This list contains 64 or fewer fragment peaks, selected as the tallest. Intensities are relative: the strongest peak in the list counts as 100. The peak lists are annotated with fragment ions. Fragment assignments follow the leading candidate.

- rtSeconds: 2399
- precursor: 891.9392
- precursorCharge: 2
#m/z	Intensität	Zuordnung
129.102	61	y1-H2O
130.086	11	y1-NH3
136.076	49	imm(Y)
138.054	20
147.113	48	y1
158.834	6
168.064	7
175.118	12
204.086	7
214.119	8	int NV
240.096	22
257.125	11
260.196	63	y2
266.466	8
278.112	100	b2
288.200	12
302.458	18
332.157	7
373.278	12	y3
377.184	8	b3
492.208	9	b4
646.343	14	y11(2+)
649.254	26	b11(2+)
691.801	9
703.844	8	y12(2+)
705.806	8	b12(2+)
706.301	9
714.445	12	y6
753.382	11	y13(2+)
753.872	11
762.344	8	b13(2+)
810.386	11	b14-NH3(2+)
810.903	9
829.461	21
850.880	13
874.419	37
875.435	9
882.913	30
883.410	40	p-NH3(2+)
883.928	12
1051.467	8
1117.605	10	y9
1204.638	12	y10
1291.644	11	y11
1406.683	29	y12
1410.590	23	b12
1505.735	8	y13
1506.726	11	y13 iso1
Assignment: YNVDSSC(cam)KDNNLIIK, confident
Modifications: carbamidomethylation on C7 | Chemical formula: C75H123N21O27S | Mass error: +1.1 ppm | Matched intensity: 67% | Protein: G domain-containing protein (107980959, A0A7M7J2Y3)

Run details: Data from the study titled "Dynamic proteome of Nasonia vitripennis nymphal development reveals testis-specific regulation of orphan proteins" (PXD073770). The biological source of the sample is Nasonia vitripennis. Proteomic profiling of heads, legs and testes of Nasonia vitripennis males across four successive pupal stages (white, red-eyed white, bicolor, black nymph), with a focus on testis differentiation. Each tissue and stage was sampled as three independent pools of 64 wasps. The protease used was trypsin. The data come from Q Exactive HF.